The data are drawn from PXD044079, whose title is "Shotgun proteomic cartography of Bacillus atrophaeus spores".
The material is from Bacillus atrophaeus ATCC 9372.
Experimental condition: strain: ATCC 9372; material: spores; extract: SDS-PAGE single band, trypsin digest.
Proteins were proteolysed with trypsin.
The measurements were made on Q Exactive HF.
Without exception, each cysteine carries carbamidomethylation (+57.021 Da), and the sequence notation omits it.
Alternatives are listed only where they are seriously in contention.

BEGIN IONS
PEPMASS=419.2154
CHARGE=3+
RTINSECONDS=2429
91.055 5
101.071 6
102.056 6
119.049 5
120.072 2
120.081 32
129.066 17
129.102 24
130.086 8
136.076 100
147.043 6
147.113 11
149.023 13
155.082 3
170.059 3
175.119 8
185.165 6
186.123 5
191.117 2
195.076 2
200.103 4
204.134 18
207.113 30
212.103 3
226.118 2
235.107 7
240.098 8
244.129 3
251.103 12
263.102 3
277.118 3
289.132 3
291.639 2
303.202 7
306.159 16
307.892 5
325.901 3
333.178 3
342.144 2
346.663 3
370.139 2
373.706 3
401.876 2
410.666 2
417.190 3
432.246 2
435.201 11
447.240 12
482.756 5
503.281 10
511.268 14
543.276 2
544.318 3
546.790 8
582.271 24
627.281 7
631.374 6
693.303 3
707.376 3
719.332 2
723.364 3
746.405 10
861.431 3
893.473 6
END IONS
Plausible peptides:
- YAGAFDKAEVGK, very strong
PTMs: none
Monoisotopic mass: 1254.6245 Da
Mass error: -0.1 ppm
Share of listed intensity explained: 65%
Protein: Lipoprotein (BATR1942_13620, A0ABN3ZDF2)
Measured neutral mass: 1254.624 Da
Marked peaks:
* 101.071 = internal AG-CO
* 102.056 = immonium E
* 120.081 = immonium F
* 129.066 = internal AG
* 129.102 = y1-H2O
* 130.086 = y1-NH3
* 136.076 = immonium Y
* 147.113 = y1
* 186.123 = y2-H2O
* 200.103 = internal AGA
* 204.134 = y2
* 207.113 = a2
* 235.107 = b2
* 244.129 = internal DK
* 263.102 = internal FD
* 303.202 = y3
* 373.706 = y7^2
* 432.246 = y4
* 447.240 = y8^2
* 482.756 = y9^2
* 503.281 = y5
* 511.268 = y10^2
* 546.790 = y11^2
* 631.374 = y6
* 746.405 = y7
* 893.473 = y8